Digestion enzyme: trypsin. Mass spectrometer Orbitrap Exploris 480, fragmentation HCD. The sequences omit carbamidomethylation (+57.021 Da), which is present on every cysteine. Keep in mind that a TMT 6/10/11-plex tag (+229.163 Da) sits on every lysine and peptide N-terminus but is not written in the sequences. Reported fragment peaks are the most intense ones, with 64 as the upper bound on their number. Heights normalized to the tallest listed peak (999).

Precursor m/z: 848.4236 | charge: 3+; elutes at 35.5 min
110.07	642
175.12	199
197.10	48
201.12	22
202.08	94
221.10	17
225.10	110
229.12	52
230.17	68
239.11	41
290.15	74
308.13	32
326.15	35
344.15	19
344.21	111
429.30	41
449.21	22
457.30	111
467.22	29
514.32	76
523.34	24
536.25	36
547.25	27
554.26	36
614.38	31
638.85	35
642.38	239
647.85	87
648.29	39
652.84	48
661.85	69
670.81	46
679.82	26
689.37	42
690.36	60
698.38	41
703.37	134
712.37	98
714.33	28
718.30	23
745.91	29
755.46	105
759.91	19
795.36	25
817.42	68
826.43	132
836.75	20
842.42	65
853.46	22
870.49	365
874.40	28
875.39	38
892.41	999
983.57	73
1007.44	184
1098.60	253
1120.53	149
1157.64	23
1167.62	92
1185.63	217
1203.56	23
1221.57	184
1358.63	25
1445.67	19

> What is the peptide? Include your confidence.
- NIGQIDIDSHTIDPFTQEDR (confident)

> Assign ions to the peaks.
110.07 immonium H; 175.12 y1; 197.10 internal-SH-28; 201.12 internal-ID-28; 221.10 internal-HT-18; 225.10 internal-SH; 229.12 internal-ID; 230.17 whole tag; 239.11 internal-HT; 290.15 y2; 308.13 internal-SHT-18; 326.15 internal-SHT; 344.15 internal-DID; 344.21 b1; 429.30 a2; 457.30 b2; 467.22 internal-HTID; 514.32 b3; 547.25 y4; 614.38 a4; 642.38 b4; 648.29 y5; 652.84 b10-18^2+; 661.85 b10^2+; 670.81 y11-18^2+; 679.82 y11^2+; 703.37 b11-18^2+; 712.37 b11^2+; 714.33 y12-18^2+; 718.30 internal-PFTQED; 755.46 b5; 759.91 b12-18^2+; 795.36 y6; 817.42 b13-18^2+; 826.43 b13^2+; 842.42 prec-18^3+; 853.46 b6-17; 870.49 b6; 874.40 y7-18; 875.39 y7-17; 892.41 y7; 983.57 b7; 1007.44 y8; 1098.60 b8; 1120.53 y9; 1157.64 a9; 1167.62 b9-18; 1185.63 b9; 1203.56 y10-18; 1221.57 y10; 1358.63 y11; 1445.67 y12

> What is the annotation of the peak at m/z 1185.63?
The m/z 1185.63 peak is b9, meaning the first 9 residues (NIGQIDIDS), charge 1+.

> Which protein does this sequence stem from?
GAF domain-containing protein (EU348_16355, A0A411DQM6, Chryseobacterium indologenes), residues 116 to 135.